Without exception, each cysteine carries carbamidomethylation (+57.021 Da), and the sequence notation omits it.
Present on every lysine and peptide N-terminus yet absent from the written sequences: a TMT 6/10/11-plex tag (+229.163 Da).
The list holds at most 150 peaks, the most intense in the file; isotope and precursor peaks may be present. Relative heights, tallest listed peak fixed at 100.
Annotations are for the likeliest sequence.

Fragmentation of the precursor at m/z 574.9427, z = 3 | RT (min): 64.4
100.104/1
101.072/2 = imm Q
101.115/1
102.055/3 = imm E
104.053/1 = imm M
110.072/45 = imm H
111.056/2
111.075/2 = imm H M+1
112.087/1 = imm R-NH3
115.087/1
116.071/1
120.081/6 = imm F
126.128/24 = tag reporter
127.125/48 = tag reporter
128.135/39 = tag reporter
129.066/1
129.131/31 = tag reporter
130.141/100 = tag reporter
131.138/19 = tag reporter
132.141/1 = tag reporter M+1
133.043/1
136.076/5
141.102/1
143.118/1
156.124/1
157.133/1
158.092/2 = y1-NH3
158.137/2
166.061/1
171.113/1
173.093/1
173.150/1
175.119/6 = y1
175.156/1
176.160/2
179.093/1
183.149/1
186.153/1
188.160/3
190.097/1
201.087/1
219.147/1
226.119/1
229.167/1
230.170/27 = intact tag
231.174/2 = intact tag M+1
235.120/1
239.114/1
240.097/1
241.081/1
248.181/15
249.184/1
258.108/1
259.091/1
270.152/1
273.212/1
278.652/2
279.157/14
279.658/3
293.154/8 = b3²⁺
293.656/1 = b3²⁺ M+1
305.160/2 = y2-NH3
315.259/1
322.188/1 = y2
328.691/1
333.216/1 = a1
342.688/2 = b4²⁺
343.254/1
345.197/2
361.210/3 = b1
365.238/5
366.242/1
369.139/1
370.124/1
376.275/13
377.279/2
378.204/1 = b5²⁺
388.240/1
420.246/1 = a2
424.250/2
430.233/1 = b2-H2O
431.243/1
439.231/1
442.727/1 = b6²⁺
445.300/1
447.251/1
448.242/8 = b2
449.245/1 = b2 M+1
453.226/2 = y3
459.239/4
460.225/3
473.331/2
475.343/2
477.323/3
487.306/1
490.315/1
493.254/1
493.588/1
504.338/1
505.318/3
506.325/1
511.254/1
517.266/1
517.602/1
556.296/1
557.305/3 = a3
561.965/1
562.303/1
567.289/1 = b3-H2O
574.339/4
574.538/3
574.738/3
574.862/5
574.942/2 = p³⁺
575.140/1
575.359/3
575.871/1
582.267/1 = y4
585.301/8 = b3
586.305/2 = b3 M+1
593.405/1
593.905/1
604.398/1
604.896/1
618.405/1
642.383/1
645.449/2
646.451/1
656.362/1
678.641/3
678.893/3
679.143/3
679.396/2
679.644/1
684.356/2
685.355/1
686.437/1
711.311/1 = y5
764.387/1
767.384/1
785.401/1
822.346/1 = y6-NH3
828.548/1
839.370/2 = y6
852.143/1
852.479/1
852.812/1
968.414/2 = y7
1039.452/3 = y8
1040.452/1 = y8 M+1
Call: MSHVAEQEEMFR, very high
PTMs: only the fixed ones | Molecular formula: C70[13C]4H116N19[15N]O23S2 | Monoisotopic mass: 1721.8068 Da | Mass error: -0.3 ppm | Matched intensity: 69% | Bonds covered: 11 of 11 | Protein: Inter-alpha-trypsin inhibitor heavy chain H4 (ITIH4, Q3T052) | Position in protein: 524-535 | Species: Bos taurus | Measured neutral mass: 1721.806 Da | Specificity: one end was not made by the enzyme | Residues the ladder does not order: none

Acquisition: Biological source: Bos taurus. The sample: material: serum. Proteolysis: trypsin. Recorded on Q Exactive.